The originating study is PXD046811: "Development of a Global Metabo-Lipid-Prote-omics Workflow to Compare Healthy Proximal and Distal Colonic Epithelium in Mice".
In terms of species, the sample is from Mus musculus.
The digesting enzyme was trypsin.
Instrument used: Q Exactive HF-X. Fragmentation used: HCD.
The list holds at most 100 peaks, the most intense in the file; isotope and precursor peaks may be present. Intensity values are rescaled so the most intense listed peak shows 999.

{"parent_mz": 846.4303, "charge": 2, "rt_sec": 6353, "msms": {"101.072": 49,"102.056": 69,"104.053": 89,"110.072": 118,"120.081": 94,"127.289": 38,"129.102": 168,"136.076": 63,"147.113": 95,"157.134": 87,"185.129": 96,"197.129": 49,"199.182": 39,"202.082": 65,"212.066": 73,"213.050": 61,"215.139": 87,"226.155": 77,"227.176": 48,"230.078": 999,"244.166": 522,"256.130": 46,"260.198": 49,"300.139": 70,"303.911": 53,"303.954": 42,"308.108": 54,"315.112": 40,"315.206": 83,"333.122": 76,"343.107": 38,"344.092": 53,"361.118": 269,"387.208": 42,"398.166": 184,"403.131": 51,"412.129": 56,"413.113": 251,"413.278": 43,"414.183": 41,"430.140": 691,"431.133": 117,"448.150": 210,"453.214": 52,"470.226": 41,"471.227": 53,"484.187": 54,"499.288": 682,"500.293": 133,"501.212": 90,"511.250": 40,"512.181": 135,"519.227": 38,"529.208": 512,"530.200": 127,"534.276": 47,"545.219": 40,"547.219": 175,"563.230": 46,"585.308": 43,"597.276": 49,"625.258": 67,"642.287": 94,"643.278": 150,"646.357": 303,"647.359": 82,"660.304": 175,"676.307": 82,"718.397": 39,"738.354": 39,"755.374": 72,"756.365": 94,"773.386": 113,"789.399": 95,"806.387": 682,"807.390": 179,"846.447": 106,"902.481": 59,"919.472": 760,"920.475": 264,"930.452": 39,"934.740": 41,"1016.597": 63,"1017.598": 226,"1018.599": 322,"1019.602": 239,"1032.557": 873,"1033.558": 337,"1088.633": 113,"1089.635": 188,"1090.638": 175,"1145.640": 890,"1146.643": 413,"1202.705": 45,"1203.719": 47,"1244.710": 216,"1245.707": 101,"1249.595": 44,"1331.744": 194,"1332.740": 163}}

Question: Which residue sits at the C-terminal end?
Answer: That is lysine (K).

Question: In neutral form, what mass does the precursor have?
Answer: Mass (neutral) 1690.846 Da, computed as (m/z − 1.00728) × 2.

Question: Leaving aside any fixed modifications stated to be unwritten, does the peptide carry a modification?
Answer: Modified: yes (carbamidomethylation on C9).

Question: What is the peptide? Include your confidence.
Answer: DNMSVILIC[+57.0215]FPSAPK
Estimated probability: 99%

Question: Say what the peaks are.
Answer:
y1 147.113
y2 244.166
y3 315.206
y5 499.288
y6 646.357
y7 806.387
y8 919.472
y9 1032.557
y10 1145.640
y11 1244.710
y12 1331.744
b2 230.078
b3 361.118
b4 448.150
b5 547.219
b6 660.304
b7 773.386
y1-H2O 129.102
y2-H2O 226.155
b2-H2O 212.066
b2-NH3 213.050
b3-H2O 343.107
b3-NH3 344.092
b4-H2O 430.140
b5-H2O 529.208
b6-H2O 642.287
b6-NH3 643.278
b7-H2O 755.374
b7-NH3 756.365
a2 202.082
a3 333.122
a5 519.227
internal IL-CO 199.182
internal IL 227.176
internal PSA 256.130
internal C[+57.0215]F 308.108
internal LIC[+57.0215] 387.208
internal SVIL 413.278
internal ILIC[+57.0215] 500.293
internal LIC[+57.0215]F 534.276
immonium M 104.053
immonium F 120.081
y6 M+1 647.359
y7 M+1 807.390
y8 M+1 920.475
y9 M+1 1033.558
y10 M+1 1146.643
y11 M+1 1245.707
y12 M+1 1332.740